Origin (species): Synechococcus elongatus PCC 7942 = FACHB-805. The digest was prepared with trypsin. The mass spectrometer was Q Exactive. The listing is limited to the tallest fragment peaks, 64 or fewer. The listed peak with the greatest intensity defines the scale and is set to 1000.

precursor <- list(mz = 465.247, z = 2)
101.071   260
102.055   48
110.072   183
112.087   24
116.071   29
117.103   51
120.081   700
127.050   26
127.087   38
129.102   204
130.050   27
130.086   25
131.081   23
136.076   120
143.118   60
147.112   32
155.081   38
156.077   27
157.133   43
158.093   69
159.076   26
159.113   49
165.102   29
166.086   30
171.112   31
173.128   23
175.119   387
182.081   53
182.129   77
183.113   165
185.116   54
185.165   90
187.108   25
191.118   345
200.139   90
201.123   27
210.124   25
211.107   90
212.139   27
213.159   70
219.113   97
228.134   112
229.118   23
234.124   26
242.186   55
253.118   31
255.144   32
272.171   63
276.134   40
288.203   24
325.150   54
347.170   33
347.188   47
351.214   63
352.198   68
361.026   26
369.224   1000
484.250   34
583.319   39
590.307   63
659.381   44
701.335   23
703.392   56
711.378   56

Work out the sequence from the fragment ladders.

Precursor at m/z 465.247 and 2+, hence neutral mass 928.479 Da.

With water plus a proton (19.018) as the starting point, the y ladder from the C-terminus reads:
y1 175.119: +156.101 = R
y2 272.171: +97.052 = P
y3 369.224: +97.053 = P
y4 484.250: +115.026 = D
y5 583.319: +99.069 = V
y6 711.378: +128.059 = Q
Going from the last y ion to the whole peptide (MH+): 218.11 = maybe A + F; order not shown

Start at 1.007 (a proton) and follow the b series from the N-terminus:
b2 219.113: +218.106 = maybe A + F; order not shown
b3 347.170: +128.057 = Q

That gives (218.106 Da)QVDPPR; these steps do not settle the rest.

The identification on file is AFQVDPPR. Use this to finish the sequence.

- AF: calculated 218.106, observed 218.106
The whole peptide comes to 928.477 Da, against 928.479 measured.

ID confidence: 99%
Annotated peaks: 101.07 imm Q; 112.09 imm R-NH3; 120.08 imm F; 158.09 y1-NH3; 175.12 y1; 191.12 a2; 200.14 internal QV-CO; 219.11 b2; 228.13 internal QV; 255.14 y2-NH3; 272.17 y2; 276.13 internal FQ; 347.17 b3; 347.19 y6-H2O²⁺; 351.21 y3-H2O; 352.20 y3-NH3; 369.22 y3; 484.25 y4; 583.32 y5; 711.38 y6